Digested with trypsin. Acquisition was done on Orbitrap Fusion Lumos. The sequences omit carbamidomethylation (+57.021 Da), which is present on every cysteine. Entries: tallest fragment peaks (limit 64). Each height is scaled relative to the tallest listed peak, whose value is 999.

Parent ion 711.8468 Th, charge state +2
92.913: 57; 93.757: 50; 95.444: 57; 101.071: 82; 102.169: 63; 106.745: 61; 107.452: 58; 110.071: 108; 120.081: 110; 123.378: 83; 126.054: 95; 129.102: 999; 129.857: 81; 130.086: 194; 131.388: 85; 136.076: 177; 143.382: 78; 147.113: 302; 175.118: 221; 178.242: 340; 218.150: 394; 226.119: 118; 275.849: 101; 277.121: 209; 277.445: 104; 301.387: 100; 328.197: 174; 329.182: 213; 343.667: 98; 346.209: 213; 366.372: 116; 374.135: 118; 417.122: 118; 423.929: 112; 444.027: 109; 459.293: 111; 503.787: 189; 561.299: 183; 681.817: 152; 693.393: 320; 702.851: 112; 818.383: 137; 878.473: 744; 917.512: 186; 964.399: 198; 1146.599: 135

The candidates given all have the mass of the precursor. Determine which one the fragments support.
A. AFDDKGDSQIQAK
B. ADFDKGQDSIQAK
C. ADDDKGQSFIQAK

The answer is C, ADDDKGQSFIQAK. b and y ion matches: 5 for A, 5 for B and 10 for C.

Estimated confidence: 0.99
Labelled peaks: 101.071 [Imm-Q], 120.081 [Imm-F], 129.102 [y1-H2O], 130.086 [y1-NH3], 147.113 [y1], 218.150 [y2], 328.197 [y3-H2O], 329.182 [y3-NH3], 346.209 [y3], 417.122 [b4], 459.293 [y4], 503.787 [y9(2+)], 561.299 [y10(2+)], 693.393 [y6], 878.473 [y8], 964.399 [b9]